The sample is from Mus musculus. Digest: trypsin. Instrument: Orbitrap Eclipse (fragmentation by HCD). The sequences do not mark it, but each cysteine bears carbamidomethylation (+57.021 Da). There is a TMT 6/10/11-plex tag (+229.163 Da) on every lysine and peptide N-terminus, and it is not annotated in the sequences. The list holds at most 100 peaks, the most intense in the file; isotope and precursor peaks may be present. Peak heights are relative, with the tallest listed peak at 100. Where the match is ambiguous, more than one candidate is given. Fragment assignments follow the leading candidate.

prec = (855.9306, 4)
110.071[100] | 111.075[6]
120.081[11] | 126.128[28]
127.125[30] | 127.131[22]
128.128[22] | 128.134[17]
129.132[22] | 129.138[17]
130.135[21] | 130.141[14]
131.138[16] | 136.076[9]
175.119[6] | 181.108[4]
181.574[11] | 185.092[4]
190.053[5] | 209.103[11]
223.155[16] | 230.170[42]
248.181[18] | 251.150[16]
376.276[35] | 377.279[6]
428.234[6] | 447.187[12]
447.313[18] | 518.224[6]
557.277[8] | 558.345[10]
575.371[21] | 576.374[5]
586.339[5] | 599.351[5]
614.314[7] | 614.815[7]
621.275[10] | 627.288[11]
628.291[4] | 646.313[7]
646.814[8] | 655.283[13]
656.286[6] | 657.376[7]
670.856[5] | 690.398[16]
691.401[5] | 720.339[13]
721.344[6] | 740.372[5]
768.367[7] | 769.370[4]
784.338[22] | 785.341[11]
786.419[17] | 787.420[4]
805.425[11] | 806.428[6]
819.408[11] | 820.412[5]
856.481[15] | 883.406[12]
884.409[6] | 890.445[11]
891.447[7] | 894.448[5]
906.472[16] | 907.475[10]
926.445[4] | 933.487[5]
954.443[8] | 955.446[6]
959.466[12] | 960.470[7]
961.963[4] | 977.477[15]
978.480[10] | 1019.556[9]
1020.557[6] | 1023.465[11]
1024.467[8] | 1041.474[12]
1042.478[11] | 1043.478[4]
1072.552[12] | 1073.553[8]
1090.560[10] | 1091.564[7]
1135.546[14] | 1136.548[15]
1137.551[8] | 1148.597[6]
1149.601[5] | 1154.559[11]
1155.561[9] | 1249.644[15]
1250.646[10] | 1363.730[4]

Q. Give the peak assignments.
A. 376.276 is y1; 447.313 is y2; 575.371 is y3; 690.398 is y4; 805.425 is y5; 906.472 is y6; 1019.556 is y7; 1148.597 is y8; 1249.644 is y9; 621.275 is b3; 784.338 is b4; 883.406 is b5; 954.443 is b6; 1041.474 is b7; 1154.559 is b8; 646.313 is b9^2+; 558.345 is y3-17; 428.234 is b2-64; 557.277 is b3-64; 720.339 is b4-64; 819.408 is b5-64; 890.445 is b6-64; 977.477 is b7-64; 1023.465 is b7-18; 1090.560 is b8-64; 1136.548 is b8-18; 926.445 is a6; 181.108 is internal AH-28; 185.092 is internal PS; 209.103 is internal AH; 223.155 is internal LH-28; 251.150 is internal LH; 447.187 is internal PSFD; 518.224 is internal PSFDA; 655.283 is internal PSFDAH; 110.071 is H immonium; 120.081 is F immonium; 136.076 is Y immonium; 230.170 is tag ion; 126.128 is reporter ion; 127.125 is reporter ion; 127.131 is reporter ion; 128.128 is reporter ion; 128.134 is reporter ion; 129.132 is reporter ion; 129.138 is reporter ion; 130.135 is reporter ion; 130.141 is reporter ion; 131.138 is reporter ion; 111.075 is H immonium isotope; 377.279 is y1 isotope; 576.374 is y3 isotope; 646.814 is b9^2+ isotope; 656.286 is internal PSFDAH isotope; 691.401 is y4 isotope; 721.344 is b4-64 isotope; 785.341 is b4 isotope; 806.428 is y5 isotope; 820.412 is b5-64 isotope; 884.409 is b5 isotope; 891.447 is b6-64 isotope; 907.475 is y6 isotope; 955.446 is b6 isotope; 978.480 is b7-64 isotope; 1020.557 is y7 isotope; 1024.467 is b7-18 isotope; 1042.478 is b7 isotope; 1043.478 is b7 2nd isotope; 1091.564 is b8-64 isotope; 1137.551 is b8-18 isotope; 1149.601 is y8 isotope; 1155.561 is b8 isotope; 1250.646 is y9 isotope

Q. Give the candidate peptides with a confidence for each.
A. {"M[Oxidation]DEYVASLHLPSFDAHLTELTDDQAK": "99%"}

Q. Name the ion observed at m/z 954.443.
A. The signal at m/z 954.443 is annotated b6: the first 6 residues (MDEYVA), charge 1+.

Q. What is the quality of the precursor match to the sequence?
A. Error in ppm: -0.8 (calculated m/z 855.9313).

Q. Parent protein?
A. S-adenosylhomocysteine hydrolase-like protein 1 (Ahcyl1, Q80SW1), residues 488 to 513.

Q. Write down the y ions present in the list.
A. y1, y2, y3, y4, y5, y6, y7, y8 and y9.